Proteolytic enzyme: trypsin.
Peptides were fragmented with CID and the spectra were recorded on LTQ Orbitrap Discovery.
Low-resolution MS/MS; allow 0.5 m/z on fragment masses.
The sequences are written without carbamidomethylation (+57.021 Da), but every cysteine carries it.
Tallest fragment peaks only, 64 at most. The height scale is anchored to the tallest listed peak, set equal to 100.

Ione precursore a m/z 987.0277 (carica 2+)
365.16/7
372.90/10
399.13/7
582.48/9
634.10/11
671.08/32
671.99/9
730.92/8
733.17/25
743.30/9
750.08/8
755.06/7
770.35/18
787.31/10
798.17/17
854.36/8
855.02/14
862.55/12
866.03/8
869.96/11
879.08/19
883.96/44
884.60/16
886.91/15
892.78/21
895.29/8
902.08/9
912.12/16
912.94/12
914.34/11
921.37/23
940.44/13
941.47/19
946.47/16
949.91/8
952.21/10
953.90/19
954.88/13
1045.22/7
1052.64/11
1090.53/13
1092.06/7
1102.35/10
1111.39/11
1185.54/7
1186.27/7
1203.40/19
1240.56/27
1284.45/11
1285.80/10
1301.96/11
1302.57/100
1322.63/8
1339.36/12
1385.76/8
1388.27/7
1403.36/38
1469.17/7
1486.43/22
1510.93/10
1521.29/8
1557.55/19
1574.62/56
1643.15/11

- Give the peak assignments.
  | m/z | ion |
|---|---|
| 671.08 | y7 |
| 770.35 | y8 |
| 940.44 | y10 |
| 1111.39 | y12 |
| 1240.56 | y13 |
| 1339.36 | y14 |
| 1486.43 | y15 |
| 886.91 | y18(2+) |
| 634.10 | b6 |
| 733.17 | b7 |
| 1090.53 | b11 |
| 1203.40 | b12 |
| 1302.57 | b13 |
| 1403.36 | b14 |
| 730.92 | b15(2+) |
| 1574.62 | b16 |
| 892.78 | b18(2+) |
| 921.37 | b19(2+) |
| 1322.63 | y14-NH3 |
| 1185.54 | b12-H2O |
| 1186.27 | b12-NH3 |
| 1284.45 | b13-H2O |
| 1385.76 | b14-H2O |
| 883.96 | b18-H2O(2+) |
| 1557.55 | y16 or b16-NH3 |
| 671.99 | y7 isotope |

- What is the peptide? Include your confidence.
  SISKAM[Oxidation]VENGGLVTGNPLGI [0.99]

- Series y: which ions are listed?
  y7, y8, y10, y12, y13, y14, y15 and y18.

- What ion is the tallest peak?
  The signal at m/z 1302.57 corresponds to b13, namely the first 13 residues (SISKAMVENGGLV), charge 1+.

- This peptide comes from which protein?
  Very long-chain specific acyl-CoA dehydrogenase, mitochondrial (Acadvl, P50544), residues 637 to 656.

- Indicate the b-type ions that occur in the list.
  b6, b7, b11, b12, b13, b14, b15, b16, b18 and b19.